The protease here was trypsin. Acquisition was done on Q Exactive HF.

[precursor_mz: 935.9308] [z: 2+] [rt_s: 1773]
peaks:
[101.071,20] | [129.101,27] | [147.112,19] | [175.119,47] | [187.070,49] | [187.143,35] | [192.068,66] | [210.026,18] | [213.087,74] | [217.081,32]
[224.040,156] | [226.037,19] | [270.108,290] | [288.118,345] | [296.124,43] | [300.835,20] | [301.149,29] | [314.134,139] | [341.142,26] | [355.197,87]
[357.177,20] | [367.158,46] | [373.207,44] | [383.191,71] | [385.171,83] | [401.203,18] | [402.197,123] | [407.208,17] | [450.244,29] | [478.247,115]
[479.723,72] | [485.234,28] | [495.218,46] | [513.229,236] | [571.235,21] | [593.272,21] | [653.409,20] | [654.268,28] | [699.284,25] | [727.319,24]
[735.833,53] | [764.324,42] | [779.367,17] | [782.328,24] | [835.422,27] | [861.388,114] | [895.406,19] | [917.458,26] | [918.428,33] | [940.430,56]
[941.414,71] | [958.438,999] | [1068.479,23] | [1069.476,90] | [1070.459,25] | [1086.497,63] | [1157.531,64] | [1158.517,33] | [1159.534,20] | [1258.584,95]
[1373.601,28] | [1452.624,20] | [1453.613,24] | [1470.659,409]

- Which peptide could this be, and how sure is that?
  ADTIPDTAQPPGNDAMTR
Confidence: 0.99

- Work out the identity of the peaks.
  y1 175.119
y3 407.208
y4 478.247
y5 593.272
y7 764.324
y8 861.388
y9 958.438
y9++ 479.723
y10 1086.497
y11 1157.531
y12 1258.584
y13 1373.601
y14 1470.659
y14++ 735.833
b2 187.070
b3 288.118
b4 401.203
y9-H2O 940.430
y9-NH3 941.414
y10-H2O 1068.479
y10-NH3 1069.476
y14-NH3 1453.613
y14-NH3++ 727.319
b3-H2O 270.108
b4-H2O 383.191
b9-H2O 895.406
a4 373.207
internal PD 213.087
internal DT 217.081
internal PDT-H2O 296.124
internal TAQ 301.149
internal PDT 314.134
internal PDTA 385.171
internal PDTAQ 513.229
imm. Q 101.071

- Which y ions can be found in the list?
  y1, y3, y4, y5, y7, y8, y9, y10, y11, y12, y13 and y14.

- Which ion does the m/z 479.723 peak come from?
  m/z 479.723 = y9++; the last 9 residues (PPGNDAMTR), charge 2+.

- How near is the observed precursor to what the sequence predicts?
  The calculated m/z is 935.9336, so the error is -3.0 ppm.

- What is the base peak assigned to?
  It is y9 at m/z 958.438: the last 9 residues (PPGNDAMTR), charge 1+.